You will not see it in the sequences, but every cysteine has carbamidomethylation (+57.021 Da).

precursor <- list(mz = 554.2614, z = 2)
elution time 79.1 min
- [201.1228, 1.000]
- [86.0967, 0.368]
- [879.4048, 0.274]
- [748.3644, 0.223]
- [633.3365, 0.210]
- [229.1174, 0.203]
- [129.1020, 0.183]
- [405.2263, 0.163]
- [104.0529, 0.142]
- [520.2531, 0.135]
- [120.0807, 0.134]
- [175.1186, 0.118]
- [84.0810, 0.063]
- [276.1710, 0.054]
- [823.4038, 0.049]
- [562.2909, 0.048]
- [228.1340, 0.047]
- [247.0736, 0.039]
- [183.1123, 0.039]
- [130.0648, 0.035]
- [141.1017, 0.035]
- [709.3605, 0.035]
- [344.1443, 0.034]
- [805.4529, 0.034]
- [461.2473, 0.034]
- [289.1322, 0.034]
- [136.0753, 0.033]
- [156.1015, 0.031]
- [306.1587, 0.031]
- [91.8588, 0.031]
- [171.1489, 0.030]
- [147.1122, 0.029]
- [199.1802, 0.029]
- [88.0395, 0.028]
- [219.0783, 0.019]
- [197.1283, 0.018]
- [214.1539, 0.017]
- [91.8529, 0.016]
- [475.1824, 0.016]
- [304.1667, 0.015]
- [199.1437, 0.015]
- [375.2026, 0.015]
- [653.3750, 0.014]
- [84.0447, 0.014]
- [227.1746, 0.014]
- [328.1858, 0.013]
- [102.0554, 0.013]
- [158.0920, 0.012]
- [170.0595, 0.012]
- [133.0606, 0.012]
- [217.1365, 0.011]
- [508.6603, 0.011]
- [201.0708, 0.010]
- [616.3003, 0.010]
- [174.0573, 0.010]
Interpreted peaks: y1 = 175.1186, y2 = 306.1587, y3 = 405.2263, y4 = 520.2531, y5 = 633.3365, y6 = 748.3644, y7 = 879.4048, b2 = 229.1174, b4 = 475.1824, y1-NH3 = 158.0920, y2-NH3 = 289.1322, a1 = 88.0395, a2 = 201.1228, int. MD-CO = 219.0783, int. MD = 247.0736, int. IDV = 328.1858, int. DID = 344.1443, Imm-L/I = 86.0967, Imm-M = 104.0529
Proposed peptide: DIMDIDVMR (confident)
Mods: none
Elemental formula: C45H78N12O16S2
Theoretical neutral mass: 1106.5100 Da
Share of listed intensity explained: 72%
Bonds covered: 7 of 8
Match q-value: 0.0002
Species: Saccharomyces cerevisiae
Measured neutral mass: 1106.508 Da
Order not shown by the fragments: D1-I2

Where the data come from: The biological material was derived from Saccharomyces cerevisiae. The sample: strain: S288c (ATCC 204508); material: tryptic digest of whole cells with spiked-in protein digests; spike-in mixture: sample 1. Digestion: trypsin. Which instrument and fragmentation? Q Exactive and HCD.